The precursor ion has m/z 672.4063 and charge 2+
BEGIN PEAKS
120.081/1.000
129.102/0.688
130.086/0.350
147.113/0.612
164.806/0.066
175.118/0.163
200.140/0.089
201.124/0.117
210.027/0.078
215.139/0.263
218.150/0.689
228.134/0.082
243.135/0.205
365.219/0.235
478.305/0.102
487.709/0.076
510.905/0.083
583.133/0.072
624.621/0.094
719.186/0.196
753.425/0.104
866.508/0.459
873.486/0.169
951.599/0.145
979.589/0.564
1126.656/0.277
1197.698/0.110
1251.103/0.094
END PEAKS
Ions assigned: 147.113 is y1 | 218.150 is y2 | 365.219 is y3 | 478.305 is y4 | 753.425 is b7 | 866.508 is b8 | 979.589 is b9 | 1126.656 is b10 | 1197.698 is b11 | 129.102 is y1-H2O | 130.086 is y1-NH3 | 200.140 is y2-H2O | 201.124 is y2-NH3 | 951.599 is a9 | 120.081 is immonium F
Proposed peptide: VSVRPDVLLFAK
Probability: 0.90
Calculated mass: 1342.7973 Da; Bond coverage: 5 of 11; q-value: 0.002; Measured neutral mass: 1342.798 Da; Order taken from the database: V1-V7

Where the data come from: The biological material was derived from Brachypodium distachyon. Sample conditions: material: leaf; health: healthy; extract: co-immunoprecipitation eluate, in-gel trypsin digest. Digestion was done with trypsin. The spectra were recorded on Q Exactive HF. Fragment m/z values are singly charged equivalents where a charge could be assigned, and as recorded otherwise.